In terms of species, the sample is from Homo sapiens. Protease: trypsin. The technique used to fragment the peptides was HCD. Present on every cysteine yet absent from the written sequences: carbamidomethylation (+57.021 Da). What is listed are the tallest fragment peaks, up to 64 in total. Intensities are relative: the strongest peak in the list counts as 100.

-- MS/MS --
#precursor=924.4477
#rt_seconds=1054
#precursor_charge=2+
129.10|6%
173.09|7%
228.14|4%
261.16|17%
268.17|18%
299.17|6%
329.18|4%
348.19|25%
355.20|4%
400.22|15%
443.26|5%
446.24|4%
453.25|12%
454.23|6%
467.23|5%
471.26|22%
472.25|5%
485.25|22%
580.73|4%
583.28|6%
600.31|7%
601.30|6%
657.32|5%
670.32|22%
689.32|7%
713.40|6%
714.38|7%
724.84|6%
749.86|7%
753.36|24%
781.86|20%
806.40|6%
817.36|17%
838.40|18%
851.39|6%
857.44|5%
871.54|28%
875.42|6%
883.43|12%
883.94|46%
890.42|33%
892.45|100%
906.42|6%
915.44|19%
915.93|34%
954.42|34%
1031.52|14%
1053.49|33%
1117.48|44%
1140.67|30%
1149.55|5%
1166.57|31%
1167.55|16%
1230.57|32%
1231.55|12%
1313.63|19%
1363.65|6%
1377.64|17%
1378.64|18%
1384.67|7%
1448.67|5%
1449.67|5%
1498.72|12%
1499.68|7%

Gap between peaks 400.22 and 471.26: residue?
The distance between the peaks is 71.04, which fits the residue mass of alanine (A), 71.04.

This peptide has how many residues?
16 residues in total.

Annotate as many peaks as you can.
ion	m/z
y2	261.16
y3	348.19
y4	485.25
y6	670.32
y7	817.36
y8	954.42
y9	1117.48
y10	1230.57
y11	1377.64
y11++	689.32
y12	1448.67
y12++	724.84
y13++	781.86
y14++	838.40
b2	173.09
b4	400.22
b5	471.26
b9	1031.52
b12	1363.65
b15++	851.39
y1-H2O	129.10
y4-H2O	467.23
y7-CH4SO	753.36
y8-CH4SO	890.42
y9-CH4SO	1053.49
y10-CH4SO	1166.57
y11-CH4SO	1313.63
y11-CH4SO++	657.32
y12-CH4SO	1384.67
y13-CH4SO	1498.72
y13-CH4SO++	749.86
y14-CH4SO++	806.40
b3-H2O	268.17
b5-H2O	453.25
b5-NH3	454.23
b6-H2O	600.31
b6-NH3	601.30
b7-H2O	713.40
b7-NH3	714.38
a5	443.26
precursor-CH4SO++	892.45
precursor-H2O++	915.44
precursor-NH3++	915.93
int(LN)	228.14
int(LNA)	299.17
int(TLN)	329.18
y11 M+1	1378.64
y12 M+1	1449.67

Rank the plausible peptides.
ATLNAFLYHM(+15.99)GQHSNK (high, 99%)

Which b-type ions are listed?
b2, b4, b5, b9, b12 and b15.

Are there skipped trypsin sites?
No missed cleavages.

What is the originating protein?
ATPase family AAA domain-containing protein 3B (ATAD3B, Q5T9A4), residues 431 to 446.

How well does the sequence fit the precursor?
The mass error is +1.3 ppm, as the calculated m/z is 924.4465.